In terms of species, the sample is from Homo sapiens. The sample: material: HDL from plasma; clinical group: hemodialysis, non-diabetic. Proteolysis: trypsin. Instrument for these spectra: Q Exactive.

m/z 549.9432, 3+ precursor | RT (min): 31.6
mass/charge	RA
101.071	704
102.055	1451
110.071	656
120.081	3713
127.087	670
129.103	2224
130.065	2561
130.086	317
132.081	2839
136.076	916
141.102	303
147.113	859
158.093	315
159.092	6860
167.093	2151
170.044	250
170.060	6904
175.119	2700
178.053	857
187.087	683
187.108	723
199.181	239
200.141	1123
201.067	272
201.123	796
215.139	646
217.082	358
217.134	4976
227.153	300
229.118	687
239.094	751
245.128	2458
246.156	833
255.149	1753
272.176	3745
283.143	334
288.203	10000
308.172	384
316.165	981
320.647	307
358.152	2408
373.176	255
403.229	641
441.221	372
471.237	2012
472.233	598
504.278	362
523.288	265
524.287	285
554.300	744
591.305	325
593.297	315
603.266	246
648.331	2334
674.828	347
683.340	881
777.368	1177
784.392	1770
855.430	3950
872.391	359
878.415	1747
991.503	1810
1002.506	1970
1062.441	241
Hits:
  WIYH[Carbamidomethyl]LTEGSTDLR (confidence 90%)
Mass error: +1.5 ppm
Cleavages seen: 11 of 12
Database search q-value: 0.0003
From protein: Apolipoprotein M (APOM, O95445)
Position in protein: 100-112
Organism: Homo sapiens
Residues whose order the peaks leave open: W1-I2
Peak annotations: y1+ 175.119 | y2+ 288.203 | y3+ 403.229 | y4+ 504.278 | y5+ 591.305 | y6+ 648.331 | y7+ 777.368 | y8+ 878.415 | y9+ 991.503 | y10++ 593.297 | y11++ 674.828 | y1-NH3+ 158.093 | a2+ 272.176 | int. IYH[Carbamidomethyl] 471.237 | Imm-E 102.055 | Imm-H 110.071 | Imm-Y 136.076 | Imm-W 159.092